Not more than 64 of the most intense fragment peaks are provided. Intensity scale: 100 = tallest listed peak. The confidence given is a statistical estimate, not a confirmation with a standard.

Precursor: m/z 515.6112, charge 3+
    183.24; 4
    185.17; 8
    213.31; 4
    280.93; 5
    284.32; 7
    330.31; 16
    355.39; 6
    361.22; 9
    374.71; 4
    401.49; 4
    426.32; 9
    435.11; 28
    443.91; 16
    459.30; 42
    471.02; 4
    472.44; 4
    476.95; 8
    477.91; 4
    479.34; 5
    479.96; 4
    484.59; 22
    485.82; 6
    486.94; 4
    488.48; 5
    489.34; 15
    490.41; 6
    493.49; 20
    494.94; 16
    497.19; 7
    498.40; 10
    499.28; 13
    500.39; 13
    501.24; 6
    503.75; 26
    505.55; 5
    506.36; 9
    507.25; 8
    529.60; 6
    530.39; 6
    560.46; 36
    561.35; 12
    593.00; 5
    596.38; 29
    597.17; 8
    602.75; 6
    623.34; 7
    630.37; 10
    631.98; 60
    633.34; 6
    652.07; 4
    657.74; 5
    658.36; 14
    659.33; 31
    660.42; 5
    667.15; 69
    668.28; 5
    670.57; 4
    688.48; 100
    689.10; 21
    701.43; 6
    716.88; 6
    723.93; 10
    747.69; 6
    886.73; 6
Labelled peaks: a2 185.17, b2 213.31, y5^2 330.31, y2 361.22, b8^2 443.91, y3 489.34, y3 M+1 490.41, b9^2 493.49, b5 499.28, y4 560.46, y4 M+1 561.35, b11^2 593.00, y10^2 623.34, y5 659.33, y5 M+1 660.42, y11^2 667.15
Sequences that fit:
- VLSKANSE(+57.02)VAQWR	likely
- VLSK(+57.02)ANSEVAQWR	unlikely
The site of the modification is ambiguous.

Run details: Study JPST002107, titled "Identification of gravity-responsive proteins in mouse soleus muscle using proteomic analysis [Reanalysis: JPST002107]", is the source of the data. The sample was taken from Mus musculus. The proteins had been digested by trypsin. Instrument = LTQ Orbitrap Elite; fragmentation = CID. Fragments were measured at unit resolution, so match them within 0.5 m/z.